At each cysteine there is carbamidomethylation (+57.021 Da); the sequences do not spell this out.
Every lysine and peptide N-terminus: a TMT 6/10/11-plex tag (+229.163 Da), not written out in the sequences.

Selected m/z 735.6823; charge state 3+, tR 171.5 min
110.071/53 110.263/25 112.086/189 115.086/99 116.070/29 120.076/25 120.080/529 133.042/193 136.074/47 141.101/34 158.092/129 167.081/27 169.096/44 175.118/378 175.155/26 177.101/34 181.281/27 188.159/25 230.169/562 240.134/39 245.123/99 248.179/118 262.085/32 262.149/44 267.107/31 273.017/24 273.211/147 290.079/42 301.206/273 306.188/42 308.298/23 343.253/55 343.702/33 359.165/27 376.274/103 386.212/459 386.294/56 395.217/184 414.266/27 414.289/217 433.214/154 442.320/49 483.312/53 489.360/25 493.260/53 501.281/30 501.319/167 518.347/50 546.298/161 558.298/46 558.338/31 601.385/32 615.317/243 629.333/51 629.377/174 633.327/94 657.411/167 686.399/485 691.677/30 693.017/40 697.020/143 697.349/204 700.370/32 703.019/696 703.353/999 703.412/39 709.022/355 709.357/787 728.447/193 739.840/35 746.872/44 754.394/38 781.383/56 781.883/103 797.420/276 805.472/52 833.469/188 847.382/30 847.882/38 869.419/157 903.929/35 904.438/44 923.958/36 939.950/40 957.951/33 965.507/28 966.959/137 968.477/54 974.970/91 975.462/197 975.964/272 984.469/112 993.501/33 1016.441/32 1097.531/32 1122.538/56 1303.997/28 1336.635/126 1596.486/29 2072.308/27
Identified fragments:
y(1) +R	175.118
y(2) +S	262.149
y(4) +GN	433.214
y(5) +L	546.298
b(1) +A	301.206
b(2) +L	414.289
b(3) +S	501.319
b(4) +Q	629.377
b(5) +G	686.399
b(6) +F	833.469
b(7) +C	993.501
b(8) +E	1122.538
b(10) +VD	1336.635
b(11)^2+ +R	746.872
y(1)-17	158.092
y(2)-17	245.123
y(3)-17	359.165
y(6)-98	615.317
y(7)-98^2+	386.212
y(9)-98^2+	493.260
y(13)-98^2+	739.840
y(15)-98^2+	847.382
y(16)-98^2+	903.929
b(3)-18	483.312
b(12)-98^2+	781.383
a(1)	273.211
a(2)	386.294
a(4)	601.385
a(6)	805.472
a(7)	965.507
precursor-98^3+	703.019
internal CE-28	262.085
internal CE	290.079
imm R-17	112.086
imm F	120.080
imm C(cam)	133.042
intact tag	230.169
precursor-98^3+ isotope	703.353
b(12)-98^2+ isotope	781.883
y(15)-98^2+ isotope	847.882
y(16)-98^2+ isotope	904.438
Top hit: ALSQGFCEVDRS[+79.9663]LGNSR
Match probability: 99%
Modified residues: phosphorylation on S12 | Precursor error: +0.1 ppm | Source protein: PPM-type phosphatase domain-containing protein (CHLRE_01g030200v5, A8HQG8) | Species: Chlamydomonas reinhardtii | Precursor neutral mass: 2204.025 Da | Residues whose order the peaks leave open: V9-D10, G14-N15

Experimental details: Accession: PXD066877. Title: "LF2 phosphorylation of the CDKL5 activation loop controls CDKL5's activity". The sample material stems from Chlamydomonas reinhardtii. Enzymatic digestion was performed using trypsin. Dissociation method: HCD.